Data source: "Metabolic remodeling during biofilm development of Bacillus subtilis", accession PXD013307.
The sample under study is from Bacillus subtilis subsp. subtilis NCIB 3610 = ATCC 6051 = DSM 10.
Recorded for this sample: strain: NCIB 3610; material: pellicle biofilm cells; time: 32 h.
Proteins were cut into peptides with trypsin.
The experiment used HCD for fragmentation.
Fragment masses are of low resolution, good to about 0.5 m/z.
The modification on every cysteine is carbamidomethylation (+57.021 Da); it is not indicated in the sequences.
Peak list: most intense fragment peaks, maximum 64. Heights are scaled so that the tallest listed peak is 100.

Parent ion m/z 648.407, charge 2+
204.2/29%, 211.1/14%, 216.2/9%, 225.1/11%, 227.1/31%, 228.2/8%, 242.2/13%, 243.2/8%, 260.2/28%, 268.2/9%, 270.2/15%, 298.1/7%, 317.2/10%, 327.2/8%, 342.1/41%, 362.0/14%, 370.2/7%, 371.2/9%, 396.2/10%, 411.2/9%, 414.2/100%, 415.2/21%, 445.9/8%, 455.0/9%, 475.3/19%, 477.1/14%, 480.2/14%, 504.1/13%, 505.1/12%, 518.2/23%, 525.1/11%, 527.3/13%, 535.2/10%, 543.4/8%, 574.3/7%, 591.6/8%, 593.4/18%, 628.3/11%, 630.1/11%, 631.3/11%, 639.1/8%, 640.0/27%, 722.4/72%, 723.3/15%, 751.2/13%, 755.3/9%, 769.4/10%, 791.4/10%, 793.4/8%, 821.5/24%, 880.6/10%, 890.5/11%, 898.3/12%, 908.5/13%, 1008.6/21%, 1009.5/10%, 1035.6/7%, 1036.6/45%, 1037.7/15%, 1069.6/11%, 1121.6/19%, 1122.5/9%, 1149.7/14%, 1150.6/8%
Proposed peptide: RLPLLEVSQLK
Match confidence: near certain, 99%
Molecular formula: C59H106N16O16
Monoisotopic mass: 1294.7973 Da
Share of listed intensity explained: 37%
Protein match: Putative oligopeptide transport ATP-binding protein YkfD (ykfD, C0SP98)
Position in protein: 3-13
Protein's organism: Bacillus subtilis
Observed mass: 1294.799 Da
Order taken from the database: R1-L2, P3-L4
Fragment ions: 722.4 b6+ | 1036.6 b9+ | 260.2 y2+ | 821.5 b7+ | 1008.6 y9-H2O+ or a9+ | 475.3 y4+ | 593.4 b5+ | 270.2 b2+ | 723.3 b6+ isotope | 1037.7 b9+ isotope | 480.2 b4+ | 1149.7 b10+ | 908.5 b8+ | 242.2 a2+ or y2-H2O+ | 890.5 b8-H2O+ | 880.6 a8+ | 371.2 y3-NH3+ | 1150.6 b10+ isotope | 574.3 y5+ | 370.2 y3-H2O+